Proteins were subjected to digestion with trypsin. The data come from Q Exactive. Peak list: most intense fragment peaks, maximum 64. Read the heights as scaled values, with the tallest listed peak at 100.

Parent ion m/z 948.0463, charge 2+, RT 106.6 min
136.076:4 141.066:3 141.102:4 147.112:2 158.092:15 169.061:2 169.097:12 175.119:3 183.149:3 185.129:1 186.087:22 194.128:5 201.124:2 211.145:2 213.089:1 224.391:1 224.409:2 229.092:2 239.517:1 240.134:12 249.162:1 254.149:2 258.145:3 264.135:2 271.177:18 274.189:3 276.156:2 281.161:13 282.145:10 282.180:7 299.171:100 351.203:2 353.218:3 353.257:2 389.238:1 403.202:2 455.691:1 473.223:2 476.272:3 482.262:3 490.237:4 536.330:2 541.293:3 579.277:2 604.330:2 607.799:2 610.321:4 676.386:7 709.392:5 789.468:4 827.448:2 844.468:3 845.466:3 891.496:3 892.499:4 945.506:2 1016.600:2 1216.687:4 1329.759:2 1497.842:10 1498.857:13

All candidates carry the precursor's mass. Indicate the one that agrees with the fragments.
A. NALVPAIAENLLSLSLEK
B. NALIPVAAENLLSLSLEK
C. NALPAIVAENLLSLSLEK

The peptide is NALVPAIAENLLSLSLEK (A). Ion types: b and y; matched: 12 for A, 10 for B and 10 for C.

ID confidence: very strong
Interpreted peaks: PA-CO internal = 141.102, y1 = 147.112, a2 = 158.092, b2-NH3 = 169.061, PA internal = 169.097, AL internal = 185.129, b2 = 186.087, LS internal = 201.124, y2-H2O = 258.145, a3 = 271.177, y2 = 276.156, b3-H2O = 281.161, b3-NH3 = 282.145, PAI internal = 282.180, b3 = 299.171, PAIA internal = 353.218, y3 = 389.238, y4 = 476.272, PAIAE internal = 482.262, y6 = 676.386, y7 = 789.468, y9 = 1016.600, y11 = 1216.687, y12 = 1329.759, y14 = 1497.842, y14 iso1 = 1498.857
Likely also present: DFDHMMEIANNTEYALTGALLSNNR (3+, m/z 947.44): y1 = 175.119, y3 = 403.202, y4 = 490.237, y8 = 844.468, y9 = 945.506